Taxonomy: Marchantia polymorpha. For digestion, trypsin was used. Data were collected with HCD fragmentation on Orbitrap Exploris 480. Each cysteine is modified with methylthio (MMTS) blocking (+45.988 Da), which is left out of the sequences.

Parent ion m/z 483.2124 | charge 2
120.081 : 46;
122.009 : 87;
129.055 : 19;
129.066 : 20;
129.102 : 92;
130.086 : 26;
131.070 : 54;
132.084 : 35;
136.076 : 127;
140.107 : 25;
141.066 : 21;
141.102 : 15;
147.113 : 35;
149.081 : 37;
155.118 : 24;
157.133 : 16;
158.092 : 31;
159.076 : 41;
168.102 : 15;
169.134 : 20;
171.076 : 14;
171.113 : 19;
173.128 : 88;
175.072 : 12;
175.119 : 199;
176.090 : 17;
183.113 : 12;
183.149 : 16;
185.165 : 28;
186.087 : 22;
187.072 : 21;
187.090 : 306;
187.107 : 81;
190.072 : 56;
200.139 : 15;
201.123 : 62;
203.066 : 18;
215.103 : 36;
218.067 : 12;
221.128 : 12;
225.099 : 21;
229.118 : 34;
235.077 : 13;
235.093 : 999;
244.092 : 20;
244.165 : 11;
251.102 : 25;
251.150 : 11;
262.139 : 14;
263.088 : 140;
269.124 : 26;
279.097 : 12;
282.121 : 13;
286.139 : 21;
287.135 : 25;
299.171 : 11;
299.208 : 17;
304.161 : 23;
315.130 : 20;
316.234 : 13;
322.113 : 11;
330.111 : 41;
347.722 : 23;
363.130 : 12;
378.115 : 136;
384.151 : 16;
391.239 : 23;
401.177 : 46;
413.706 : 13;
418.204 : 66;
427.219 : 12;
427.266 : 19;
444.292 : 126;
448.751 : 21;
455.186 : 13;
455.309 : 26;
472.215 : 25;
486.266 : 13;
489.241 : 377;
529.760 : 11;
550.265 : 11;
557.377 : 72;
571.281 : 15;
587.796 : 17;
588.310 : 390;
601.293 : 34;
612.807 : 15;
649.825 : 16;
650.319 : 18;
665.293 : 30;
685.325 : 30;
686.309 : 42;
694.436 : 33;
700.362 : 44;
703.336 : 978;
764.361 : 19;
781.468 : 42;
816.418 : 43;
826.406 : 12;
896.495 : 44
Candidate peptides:
1. CLDVANER (confidence 99%)
Modified residues: only the fixed ones
Calculated monoisotopic mass: 964.4106 Da
Measured neutral mass: 964.410 Da
Residues the ladder does not order: none
Identified fragments: 122.009 (a_1+) | 158.092 (y_1-NH3+) | 171.113 (internal VA) | 175.119 (y_1+) | 186.087 (internal AN) | 187.107 (internal DV-CO) | 201.123 (internal LD-CO) | 215.103 (internal DV) | 229.118 (internal LD) | 235.093 (a_2+) | 244.092 (internal NE) | 263.088 (b_2+) | 286.139 (internal DVA) | 287.135 (y_2-NH3+) | 304.161 (y_2+) | 315.130 (internal ANE) | 378.115 (b_3+) | 401.177 (y_3-NH3+) | 418.204 (y_3+) | 472.215 (y_4-NH3+) | 489.241 (y_4+) | 571.281 (y_5-NH3+) | 588.310 (y_5+) | 685.325 (y_6-H2O+) | 686.309 (y_6-NH3+) | 703.336 (y_6+) | 816.418 (y_7+)